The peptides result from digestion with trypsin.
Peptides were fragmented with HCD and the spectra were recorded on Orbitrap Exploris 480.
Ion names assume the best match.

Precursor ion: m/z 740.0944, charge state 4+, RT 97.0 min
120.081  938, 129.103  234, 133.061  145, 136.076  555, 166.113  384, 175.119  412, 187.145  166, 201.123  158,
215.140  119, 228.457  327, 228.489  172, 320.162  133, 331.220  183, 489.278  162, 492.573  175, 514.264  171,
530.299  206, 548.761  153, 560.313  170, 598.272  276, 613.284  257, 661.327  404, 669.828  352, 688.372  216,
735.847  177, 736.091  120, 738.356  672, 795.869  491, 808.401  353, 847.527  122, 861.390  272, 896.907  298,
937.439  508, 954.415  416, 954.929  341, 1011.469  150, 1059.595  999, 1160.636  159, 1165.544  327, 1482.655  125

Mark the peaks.
ion	m/z
imm(F)	120.081
y2++	166.113
y1	175.119
y2	331.220
y12+++	492.573
b4	514.264
y9++	548.761
y15+++	598.272
y10++	613.284
b5	661.327
y11++	669.828
y12++	738.356
y13++	795.869
b6	808.401
y14++	861.390
y15++	896.907
b7	937.439
y16++	954.415
b9	1165.544
b12	1482.655

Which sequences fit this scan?
ERDLFFELDAMDHLESFIAECDRR (prob. 99%)

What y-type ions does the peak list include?
y1, y2, y9, y10, y11, y12, y13, y14, y15 and y16.

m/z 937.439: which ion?
The identity of the m/z 937.439 peak is b7: the first 7 residues (ERDLFFE), charge 1+.

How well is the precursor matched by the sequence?
Theoretical m/z 740.0944; mass error 0.0 ppm.

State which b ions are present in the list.
b4, b5, b6, b7, b9 and b12.